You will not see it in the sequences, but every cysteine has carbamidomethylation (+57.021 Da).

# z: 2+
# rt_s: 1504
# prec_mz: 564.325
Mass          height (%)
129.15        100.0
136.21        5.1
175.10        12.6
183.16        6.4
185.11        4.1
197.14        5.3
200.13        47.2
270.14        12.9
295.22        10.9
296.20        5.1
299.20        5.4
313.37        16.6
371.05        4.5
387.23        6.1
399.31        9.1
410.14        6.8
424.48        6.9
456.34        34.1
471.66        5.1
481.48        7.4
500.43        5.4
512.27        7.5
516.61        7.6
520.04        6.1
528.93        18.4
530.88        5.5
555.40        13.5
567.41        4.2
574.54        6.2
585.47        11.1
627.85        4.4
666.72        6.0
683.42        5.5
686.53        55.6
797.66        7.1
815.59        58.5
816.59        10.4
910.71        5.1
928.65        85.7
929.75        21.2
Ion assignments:
y(1): 175.10
b(2)-NH3: 183.16
b(2): 200.13
b(3)-H2O: 295.22
b(3): 313.37
y(7)-H2O^2+: 399.31
b(4)-H2O: 424.48
y(4): 456.34
y(9)^2+: 528.93
precursor-H2O^2+: 555.40
y(5)-H2O: 567.41
y(5): 585.47
y(6): 686.53
y(7)-H2O: 797.66
y(7): 815.59
y(7) isotope: 816.59
y(8)-H2O: 910.71
y(8): 928.65
y(8) isotope: 929.75
Possible sequences:
- AKLETEPALR (99%)
Mods: none; Calculated monoisotopic mass: 1126.6346 Da; Bonds covered: 7 of 9; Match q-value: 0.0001

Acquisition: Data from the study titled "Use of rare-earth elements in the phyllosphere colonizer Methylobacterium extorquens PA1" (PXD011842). In terms of species, the sample is from Methylorubrum extorquens PA1. Sample details: strain: PA1; material: bacterial cells. Digested with trypsin. Acquisition: HCD on Orbitrap Fusion. Fragment tolerance: 0.5 m/z.